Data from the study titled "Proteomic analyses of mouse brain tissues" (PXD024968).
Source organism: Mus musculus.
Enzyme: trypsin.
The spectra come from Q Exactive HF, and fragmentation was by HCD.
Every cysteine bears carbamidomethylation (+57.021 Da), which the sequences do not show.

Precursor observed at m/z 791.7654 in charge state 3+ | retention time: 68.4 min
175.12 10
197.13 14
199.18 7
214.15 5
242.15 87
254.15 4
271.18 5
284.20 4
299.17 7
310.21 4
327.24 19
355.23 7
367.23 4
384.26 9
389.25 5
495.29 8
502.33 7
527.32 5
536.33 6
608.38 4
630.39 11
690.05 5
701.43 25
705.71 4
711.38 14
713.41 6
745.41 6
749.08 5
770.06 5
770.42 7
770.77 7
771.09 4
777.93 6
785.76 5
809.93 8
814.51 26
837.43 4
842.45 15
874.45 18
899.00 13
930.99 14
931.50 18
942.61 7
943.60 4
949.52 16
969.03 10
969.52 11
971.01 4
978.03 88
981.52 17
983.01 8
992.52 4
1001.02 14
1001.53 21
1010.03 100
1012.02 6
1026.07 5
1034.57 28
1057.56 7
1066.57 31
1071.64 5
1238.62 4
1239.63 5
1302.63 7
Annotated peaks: 175.12 -> y1 +R, 389.25 -> y3 +IT, 502.33 -> y4 +L, 630.39 -> y5 +Q, 701.43 -> y6 +A, 814.51 -> y7 +L, 942.61 -> y8 +K, 1071.64 -> y9 +E, 536.33 -> y9++, 745.41 -> y12++ +M[+15.9949]RD, 809.93 -> y13++ +E, 874.45 -> y14++ +E, 930.99 -> y15++ +L, 981.52 -> y16++ +T, 1010.03 -> y17++ +G, 1066.57 -> y18++ +L, 711.38 -> y18+++, 749.08 -> y19+++ +L, 242.15 -> b3 +AGL, 355.23 -> b4 +L, 1302.63 -> b12, 527.32 -> y9-H2O++, 713.41 -> y12-CH4SO++, 777.93 -> y13-CH4SO++, 842.45 -> y14-CH4SO++, 899.00 -> y15-CH4SO++, 949.52 -> y16-CH4SO++, 978.03 -> y17-CH4SO++, 1001.02 -> y17-H2O++, 1001.53 -> y17-NH3++, 1034.57 -> y18-CH4SO++, 1057.56 -> y18-H2O++, 495.29 -> b6-H2O, 608.38 -> b7-H2O, 214.15 -> a3, 327.24 -> a4, 785.76 -> p-H2O+++, 284.20 -> internal GLL, 931.50 -> y15++ M+1
Best match: AGLLGTLEEM[+15.9949]RDEKLAQLITR, probability 99%
Formula: C101H177N29O34S
Error: +0.4 ppm
Matched intensity: 82%
Cleavages seen: 16 of 20
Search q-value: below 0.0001
Protein match: Myosin-4 (Myh4, Q5SX39)
Taxon: Mus musculus
Neutral mass: 2372.274 Da